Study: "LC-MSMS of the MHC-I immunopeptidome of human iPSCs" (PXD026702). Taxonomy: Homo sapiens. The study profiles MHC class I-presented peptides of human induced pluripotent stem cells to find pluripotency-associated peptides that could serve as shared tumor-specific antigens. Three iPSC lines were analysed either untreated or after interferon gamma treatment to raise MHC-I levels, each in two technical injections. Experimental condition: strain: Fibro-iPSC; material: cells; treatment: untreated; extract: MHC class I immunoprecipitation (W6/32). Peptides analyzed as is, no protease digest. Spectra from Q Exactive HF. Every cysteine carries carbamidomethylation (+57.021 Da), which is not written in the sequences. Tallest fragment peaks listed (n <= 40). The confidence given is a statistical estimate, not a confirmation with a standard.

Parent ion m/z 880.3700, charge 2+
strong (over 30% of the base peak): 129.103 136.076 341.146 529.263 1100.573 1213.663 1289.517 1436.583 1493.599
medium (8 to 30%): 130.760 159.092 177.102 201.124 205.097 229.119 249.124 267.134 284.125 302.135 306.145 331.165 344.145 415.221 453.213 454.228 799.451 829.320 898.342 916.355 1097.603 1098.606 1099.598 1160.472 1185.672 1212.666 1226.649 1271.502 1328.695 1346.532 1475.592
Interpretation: GGGGGGSHFDSPFEFGFT
Conf.: good, 90%
PTMs: none
Chemical formula: C80H102N20O26
Matched intensity: 38%
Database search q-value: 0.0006
Species: Homo sapiens
Neutral mass: 1758.725 Da
Order taken from the database: G1-D10, P12-F13, F17-T18
Peaks accounted for:
y2-H2O+: 249.124
y2+: 267.134
y3-H2O+: 306.145
y4-H2O+: 453.213
b10+: 829.320
b11-H2O+: 898.342
b11+: 916.355
b13+: 1160.472
b14-H2O+: 1271.502
b14+: 1289.517
b15+: 1436.583
b16-H2O+: 1475.592
b16+: 1493.599